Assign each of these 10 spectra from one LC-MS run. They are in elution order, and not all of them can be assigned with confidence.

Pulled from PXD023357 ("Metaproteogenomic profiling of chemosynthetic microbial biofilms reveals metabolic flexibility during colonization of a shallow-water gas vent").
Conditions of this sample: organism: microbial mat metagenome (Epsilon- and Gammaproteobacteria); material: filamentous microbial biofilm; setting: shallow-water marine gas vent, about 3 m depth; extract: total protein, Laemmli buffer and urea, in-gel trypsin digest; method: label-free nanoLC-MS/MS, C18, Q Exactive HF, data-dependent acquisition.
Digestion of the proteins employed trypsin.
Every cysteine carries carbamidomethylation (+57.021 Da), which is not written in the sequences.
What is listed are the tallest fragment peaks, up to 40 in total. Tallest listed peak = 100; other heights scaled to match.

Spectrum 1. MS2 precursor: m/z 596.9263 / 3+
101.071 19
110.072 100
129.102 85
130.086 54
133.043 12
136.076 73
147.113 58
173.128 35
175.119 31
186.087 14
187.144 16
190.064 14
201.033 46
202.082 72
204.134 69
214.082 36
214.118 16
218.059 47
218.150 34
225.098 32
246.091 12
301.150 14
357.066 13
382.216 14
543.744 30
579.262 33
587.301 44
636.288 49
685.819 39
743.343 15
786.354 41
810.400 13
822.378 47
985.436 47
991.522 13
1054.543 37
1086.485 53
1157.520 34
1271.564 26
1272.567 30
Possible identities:
#1 GCSNVNATYSMRD(me)DGK (45%)
#2 GCSNVNATYSMRDD(me)GK (25%)
#3 GCSNVNATYSMR(me)DDGK (15%)
The doubt is over which residue is modified.
Fragment assignments for the leading candidate: 147.113 (y1) | 204.134 (y2) | 822.378 (y7) | 985.436 (y8) | 1086.485 (y9) | 543.744 (y9(2+)) | 1157.520 (y10) | 579.262 (y10(2+)) | 1271.564 (y11) | 636.288 (y11(2+)) | 685.819 (y12(2+)) | 786.354 (y14(2+)) | 218.059 (b2) | 129.102 (y1-H2O) | 130.086 (y1-NH3) | 301.150 (y3-H2O) | 190.064 (a2) | 186.087 (NA internal) | 202.082 (SN internal) | 214.118 (NV internal) | 133.043 (imm. C(cam)) | 136.076 (imm. Y) | 1272.567 (y11 iso1)

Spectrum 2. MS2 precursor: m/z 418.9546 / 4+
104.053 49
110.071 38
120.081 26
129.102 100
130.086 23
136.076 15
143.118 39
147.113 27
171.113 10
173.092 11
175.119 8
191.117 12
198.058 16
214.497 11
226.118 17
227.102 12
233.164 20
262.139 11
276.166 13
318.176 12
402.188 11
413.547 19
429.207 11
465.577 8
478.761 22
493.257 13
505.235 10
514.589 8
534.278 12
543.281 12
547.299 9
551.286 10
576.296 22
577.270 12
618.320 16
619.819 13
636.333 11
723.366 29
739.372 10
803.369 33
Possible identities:
#1 MM(ox)GVHGVK(me)PEMQGNK (45%)
#2 M(ox)MGVHGVK(me)PEMQGNK (40%)
#3 something unlisted (15%)
The doubt is over which residue is modified.
Fragment assignments for the leading candidate: 147.113 (y1) | 318.176 (y3) | 577.270 (y5) | 803.369 (y7) | 402.188 (y7(2+)) | 551.286 (y10(2+)) | 619.819 (y11(2+)) | 413.547 (y11(3+)) | 465.577 (y13(3+)) | 514.589 (y14(3+)) | 129.102 (y1-H2O) | 130.086 (y1-NH3) | 429.207 (y4-NH3) | 104.053 (imm. M) | 110.071 (imm. H)

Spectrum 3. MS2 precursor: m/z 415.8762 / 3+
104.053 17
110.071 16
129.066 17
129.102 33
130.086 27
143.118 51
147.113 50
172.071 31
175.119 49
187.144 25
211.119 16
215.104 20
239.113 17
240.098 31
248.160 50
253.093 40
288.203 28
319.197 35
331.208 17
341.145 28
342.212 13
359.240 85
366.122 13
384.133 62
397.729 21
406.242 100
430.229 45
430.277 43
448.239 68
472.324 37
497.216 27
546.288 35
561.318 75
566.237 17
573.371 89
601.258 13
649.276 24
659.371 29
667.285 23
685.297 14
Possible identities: unknown

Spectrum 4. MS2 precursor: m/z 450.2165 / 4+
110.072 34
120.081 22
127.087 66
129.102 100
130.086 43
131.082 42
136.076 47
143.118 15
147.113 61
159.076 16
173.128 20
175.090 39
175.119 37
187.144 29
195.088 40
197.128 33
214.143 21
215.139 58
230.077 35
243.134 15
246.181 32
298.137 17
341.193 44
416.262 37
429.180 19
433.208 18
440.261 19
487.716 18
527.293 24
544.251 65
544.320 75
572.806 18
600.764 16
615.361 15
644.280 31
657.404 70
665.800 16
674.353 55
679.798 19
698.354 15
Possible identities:
#1 SASDKNVYVIGDAVGHK + a calcium ion in place of two protons (+37.947 Da) (site open) (40%)
#2 something unlisted (60%)
Fragment assignments: 147.113 (y1) | 341.193 (y3) | 440.261 (y4) | 159.076 (b2) | 644.280 (b12(2+)) | 679.798 (b13(2+)) | 129.102 (y1-H2O) | 130.086 (y1-NH3) | 131.082 (a2) | 110.072 (imm. H) | 136.076 (imm. Y)

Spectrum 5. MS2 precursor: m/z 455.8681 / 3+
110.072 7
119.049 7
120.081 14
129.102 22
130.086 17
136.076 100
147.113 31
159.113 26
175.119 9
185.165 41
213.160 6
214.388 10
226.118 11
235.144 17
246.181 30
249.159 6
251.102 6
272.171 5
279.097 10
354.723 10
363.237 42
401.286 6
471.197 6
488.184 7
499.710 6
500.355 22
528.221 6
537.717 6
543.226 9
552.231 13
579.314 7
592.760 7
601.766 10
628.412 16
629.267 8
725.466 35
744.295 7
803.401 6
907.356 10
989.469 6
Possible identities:
#1 YVSPEAEEYLK and a calcium ion in place of two protons (+37.947 Da), position not fixed by the fragments (40%)
#2 something unlisted (60%)
Fragment assignments: 147.113 (y1) | 552.231 (y9(2+)) | 601.766 (y10(2+)) | 129.102 (y1-H2O) | 130.086 (y1-NH3) | 499.710 (y8-H2O(2+)) | 543.226 (y9-H2O(2+)) | 592.760 (y10-H2O(2+)) | 235.144 (a2) | 136.076 (imm. Y)

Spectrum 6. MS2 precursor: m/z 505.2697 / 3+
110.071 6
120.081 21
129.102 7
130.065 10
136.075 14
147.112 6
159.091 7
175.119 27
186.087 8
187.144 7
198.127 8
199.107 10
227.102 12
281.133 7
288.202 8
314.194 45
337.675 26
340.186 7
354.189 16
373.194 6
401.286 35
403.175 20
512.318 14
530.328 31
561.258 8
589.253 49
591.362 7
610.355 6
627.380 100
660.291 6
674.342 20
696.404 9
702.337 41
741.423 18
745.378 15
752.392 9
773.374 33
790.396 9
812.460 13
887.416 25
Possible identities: no reliable match

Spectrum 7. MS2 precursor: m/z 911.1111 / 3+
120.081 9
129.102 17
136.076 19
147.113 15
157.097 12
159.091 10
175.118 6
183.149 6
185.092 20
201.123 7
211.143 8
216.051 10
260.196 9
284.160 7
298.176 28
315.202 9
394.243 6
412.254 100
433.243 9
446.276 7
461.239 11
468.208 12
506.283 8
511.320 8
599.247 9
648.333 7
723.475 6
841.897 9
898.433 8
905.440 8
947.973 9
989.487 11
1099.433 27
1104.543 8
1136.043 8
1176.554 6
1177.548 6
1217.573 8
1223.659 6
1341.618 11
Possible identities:
#1 SPLYTQM(ox)VLNN(deam)VGQYAATPGSDFLK (25%)
#2 SPLYTQM(ox)VLN(deam)NVGQYAATPGSDFLK (20%)
#3 SPLYTQM(ox)VLNNVGQ(deam)YAATPGSDFLK (10%)
#4 something unlisted (45%)
The doubt is over which residue is modified.
Fragment assignments for the leading candidate: 147.113 (y1) | 260.196 (y2) | 841.897 (y16(2+)) | 898.433 (y17(2+)) | 947.973 (y18(2+)) | 1136.043 (y21(2+)) | 1217.573 (y22(2+)) | 185.092 (b2) | 298.176 (b3) | 461.239 (b4) | 129.102 (y1-H2O) | 648.333 (y6-H2O) | 989.487 (y10-NH3) | 157.097 (a2) | 433.243 (a4) | 905.440 (p-NH3(3+)) | 120.081 (imm. F) | 136.076 (imm. Y)

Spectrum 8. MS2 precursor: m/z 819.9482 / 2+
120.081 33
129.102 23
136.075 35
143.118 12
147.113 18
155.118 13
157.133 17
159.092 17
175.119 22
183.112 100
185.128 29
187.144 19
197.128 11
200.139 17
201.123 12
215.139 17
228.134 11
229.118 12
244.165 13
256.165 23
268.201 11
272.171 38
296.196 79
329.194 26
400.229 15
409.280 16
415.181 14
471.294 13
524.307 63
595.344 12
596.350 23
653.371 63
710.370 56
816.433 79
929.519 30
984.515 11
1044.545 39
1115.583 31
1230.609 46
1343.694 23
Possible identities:
#1 (+26)-VGILDADIYGPNIPR (65%)
#2 (+26)-VGLLDADIYGPNIPR (20%)
I/L variants: identical fragment masses.
Fragment assignments for the leading candidate: 175.119 (y1) | 272.171 (y2) | 596.350 (y5) | 653.371 (y6) | 816.433 (y7) | 929.519 (y8) | 1044.545 (y9) | 1115.583 (y10) | 1230.609 (y11) | 1343.694 (y12) | 183.112 (b2) | 296.196 (b3) | 409.280 (b4) | 524.307 (b5) | 595.344 (b6) | 710.370 (b7) | 155.118 (a2) | 268.201 (a3) | 200.139 (NI-CO internal) | 201.123 (LD-CO internal) | 228.134 (NI internal) | 229.118 (LD internal) | 415.181 (LDAD internal) | 136.075 (imm. Y)

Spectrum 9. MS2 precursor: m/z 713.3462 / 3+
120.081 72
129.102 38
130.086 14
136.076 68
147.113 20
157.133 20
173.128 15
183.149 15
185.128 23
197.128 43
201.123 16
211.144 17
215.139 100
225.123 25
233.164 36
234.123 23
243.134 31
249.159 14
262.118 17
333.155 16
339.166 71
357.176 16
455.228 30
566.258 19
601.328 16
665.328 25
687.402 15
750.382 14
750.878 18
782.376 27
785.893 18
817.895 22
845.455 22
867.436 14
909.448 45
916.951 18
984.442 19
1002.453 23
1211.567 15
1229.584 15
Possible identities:
#1 ELNFAYLEINPFVM(ox)QGSK and a sodium ion in place of a proton (+21.982 Da), position not fixed by the fragments (90%)
Fragment assignments: 147.113 (y1) | 566.258 (y5) | 665.328 (y6) | 909.448 (y8) | 455.228 (y8(2+)) | 782.376 (y13(2+)) | 817.895 (y14(2+)) | 243.134 (b2) | 357.176 (b3) | 1002.453 (b8) | 1229.584 (b10) | 129.102 (y1-H2O) | 130.086 (y1-NH3) | 601.328 (y6-CH4SO) | 845.455 (y8-CH4SO) | 750.382 (y13-CH4SO(2+)) | 785.893 (y14-CH4SO(2+)) | 225.123 (b2-H2O) | 339.166 (b3-H2O) | 984.442 (b8-H2O) | 1211.567 (b10-H2O) | 215.139 (a2) | 234.123 (NF-CO internal) | 262.118 (NF internal) | 333.155 (NFA internal) | 120.081 (imm. F) | 136.076 (imm. Y) | 750.878 (y13-CH4SO(2+) iso1)

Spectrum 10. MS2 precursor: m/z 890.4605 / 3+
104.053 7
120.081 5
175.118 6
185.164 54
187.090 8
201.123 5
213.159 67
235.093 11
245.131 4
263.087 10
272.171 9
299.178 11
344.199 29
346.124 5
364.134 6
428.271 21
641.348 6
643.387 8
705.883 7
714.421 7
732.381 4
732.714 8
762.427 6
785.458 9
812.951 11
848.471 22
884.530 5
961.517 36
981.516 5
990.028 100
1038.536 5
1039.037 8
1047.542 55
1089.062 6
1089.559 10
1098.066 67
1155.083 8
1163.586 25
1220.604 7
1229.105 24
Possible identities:
#1 VIMMTN(deam)GPDATIGEILEVNLERPR (90%)
Elemental formula: C114H193N31O38S2
Theoretical neutral mass: 2668.3564 Da
Bond coverage: 9 of 23
Residues whose order the peaks leave open: V1-I2, P8-E21
Fragment assignments: 175.118 (y1) | 272.171 (y2) | 428.271 (y3) | 961.517 (y17(2+)) | 990.028 (y18(2+)) | 1047.542 (y19(2+)) | 1098.066 (y20(2+)) | 1163.586 (y21(2+)) | 1229.105 (y22(2+)) | 213.159 (b2) | 344.199 (b3) | 981.516 (y18-NH3(2+)) | 1038.536 (y19-H2O(2+)) | 1039.037 (y19-NH3(2+)) | 1089.062 (y20-H2O(2+)) | 1089.559 (y20-NH3(2+)) | 185.164 (a2) | 235.093 (MM-CO internal) | 245.131 (IM internal) | 263.087 (MM internal) | 346.124 (MMT-H2O internal) | 364.134 (MMT internal) | 104.053 (imm. M)